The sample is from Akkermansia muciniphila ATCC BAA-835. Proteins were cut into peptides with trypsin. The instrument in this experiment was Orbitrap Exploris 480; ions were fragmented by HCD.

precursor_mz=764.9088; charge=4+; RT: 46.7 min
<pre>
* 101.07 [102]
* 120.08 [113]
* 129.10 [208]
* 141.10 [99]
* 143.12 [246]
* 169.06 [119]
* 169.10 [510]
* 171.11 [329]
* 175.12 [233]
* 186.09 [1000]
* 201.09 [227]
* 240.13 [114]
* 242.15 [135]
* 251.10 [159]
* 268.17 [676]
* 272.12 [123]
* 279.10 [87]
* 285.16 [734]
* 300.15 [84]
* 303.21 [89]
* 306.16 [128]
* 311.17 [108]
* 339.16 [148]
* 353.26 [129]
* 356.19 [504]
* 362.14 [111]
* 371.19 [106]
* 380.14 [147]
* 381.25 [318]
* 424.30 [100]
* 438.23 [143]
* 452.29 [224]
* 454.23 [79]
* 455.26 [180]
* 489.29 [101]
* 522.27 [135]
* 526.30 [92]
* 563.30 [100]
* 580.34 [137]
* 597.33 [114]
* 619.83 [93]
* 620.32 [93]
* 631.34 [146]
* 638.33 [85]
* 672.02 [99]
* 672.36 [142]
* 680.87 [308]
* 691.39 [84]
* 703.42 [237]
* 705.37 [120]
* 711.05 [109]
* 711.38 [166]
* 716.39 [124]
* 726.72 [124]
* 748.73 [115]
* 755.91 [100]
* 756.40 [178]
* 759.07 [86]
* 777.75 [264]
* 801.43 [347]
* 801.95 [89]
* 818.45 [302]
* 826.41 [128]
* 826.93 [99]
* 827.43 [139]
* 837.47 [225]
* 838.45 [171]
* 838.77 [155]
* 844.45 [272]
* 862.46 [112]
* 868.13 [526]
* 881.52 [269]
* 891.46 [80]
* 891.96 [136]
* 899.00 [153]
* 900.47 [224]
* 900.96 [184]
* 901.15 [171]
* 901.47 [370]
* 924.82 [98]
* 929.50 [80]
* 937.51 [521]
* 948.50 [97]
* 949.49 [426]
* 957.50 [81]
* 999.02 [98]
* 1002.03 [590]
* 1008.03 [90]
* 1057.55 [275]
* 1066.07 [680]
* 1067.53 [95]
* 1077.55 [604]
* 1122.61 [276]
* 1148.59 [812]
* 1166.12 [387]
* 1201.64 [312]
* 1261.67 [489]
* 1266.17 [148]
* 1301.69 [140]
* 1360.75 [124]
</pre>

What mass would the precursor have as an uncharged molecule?
3055.606 Da, from (m/z − 1.00728) × 4.

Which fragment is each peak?
175.12 [y1]; 306.16 [y2]; 563.30 [y4]; 691.39 [y5]; 801.95 [y14^2]; 837.47 [y15^2]; 937.51 [y17^2]; 1002.03 [y18^2]; 1066.07 [y19^2]; 711.05 [y19^3]; 1122.61 [y20^2]; 748.73 [y20^3]; 1166.12 [y21^2]; 777.75 [y21^3]; 1201.64 [y22^2]; 801.43 [y22^3]; 1266.17 [y23^2]; 844.45 [y23^3]; 1301.69 [y24^2]; 868.13 [y24^3]; 901.15 [y25^3]; 924.82 [y26^3]; 186.09 [b2]; 285.16 [b3]; 356.19 [b4]; 455.26 [b5]; 526.30 [b6]; 891.96 [b18^2]; 1057.55 [y19-NH3^2]; 169.06 [b2-NH3]; 339.16 [b4-NH3]; 438.23 [b5-NH3]; 143.12 [internal VA-CO]; 171.11 [internal VA]; 201.09 [internal AE]; 242.15 [internal LQ]; 272.12 [internal AEA]; 300.15 [internal VAE]; 371.19 [internal LQE]; 101.07 [Imm-Q]; 711.38 [y19^3 isotope]

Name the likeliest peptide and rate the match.
ANVAVAEASLQEAEASLKQAEAALKKEMR
Confidence: very high
Other contenders: none

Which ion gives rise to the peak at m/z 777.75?
Assignment for m/z 777.75: y21^3, i.e. the last 21 residues (SLQEAEASLKQAEAALKKEMR), charge 3+.